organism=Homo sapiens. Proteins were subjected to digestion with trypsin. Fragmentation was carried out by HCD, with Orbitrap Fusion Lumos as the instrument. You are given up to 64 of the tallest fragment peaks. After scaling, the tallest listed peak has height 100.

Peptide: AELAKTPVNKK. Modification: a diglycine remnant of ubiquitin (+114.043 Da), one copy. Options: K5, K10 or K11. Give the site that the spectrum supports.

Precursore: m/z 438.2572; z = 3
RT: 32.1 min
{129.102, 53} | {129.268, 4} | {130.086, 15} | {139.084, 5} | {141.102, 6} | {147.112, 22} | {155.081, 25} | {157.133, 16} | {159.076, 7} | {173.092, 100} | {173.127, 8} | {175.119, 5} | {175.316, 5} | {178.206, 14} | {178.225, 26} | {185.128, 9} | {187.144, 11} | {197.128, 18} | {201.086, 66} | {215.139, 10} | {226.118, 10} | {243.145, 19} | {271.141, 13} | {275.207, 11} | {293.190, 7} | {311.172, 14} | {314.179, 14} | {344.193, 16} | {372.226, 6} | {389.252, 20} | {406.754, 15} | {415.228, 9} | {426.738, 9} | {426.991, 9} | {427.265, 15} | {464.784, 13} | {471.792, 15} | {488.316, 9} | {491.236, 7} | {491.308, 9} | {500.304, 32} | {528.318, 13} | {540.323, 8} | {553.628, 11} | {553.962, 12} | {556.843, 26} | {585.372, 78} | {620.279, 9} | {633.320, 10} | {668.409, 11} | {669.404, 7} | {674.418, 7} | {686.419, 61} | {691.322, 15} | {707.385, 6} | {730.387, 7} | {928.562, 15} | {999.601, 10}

Checked against b5²⁺ at 314.179, y5 at 585.372 and y6 at 686.419: K5 fits, no fit for K10. The observation of y1 at 147.112, y5 at 585.372 and y6 at 686.419 is consistent with K5 and inconsistent with K11. K5 bears the modification, and the peptide is AELAK(+114.04)TPVNKK.

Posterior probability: 99%
Assigned peaks: y1-H2O (129.102) | y1-NH3 (130.086) | y1 (147.112) | int. LA-CO (157.133) | a2 (173.092) | int. LA (185.128) | int. PV (197.128) | b2 (201.086) | int. NK (243.145) | y2 (275.207) | y5²⁺ (293.190) | int. PVN (311.172) | b5²⁺ (314.179) | int. K(+114.04)T (344.193) | y3-NH3 (372.226) | y3 (389.252) | int. AK(+114.04)T (415.228) | int. LAK(+114.04) (427.265) | y7²⁺ (464.784) | y4 (488.316) | y8²⁺ (500.304) | int. LAK(+114.04)T (528.318) | y9²⁺ (556.843) | y5 (585.372) | y6-H2O (668.409) | y6-NH3 (669.404) | y6 (686.419) | y7 (928.562) | y8 (999.601)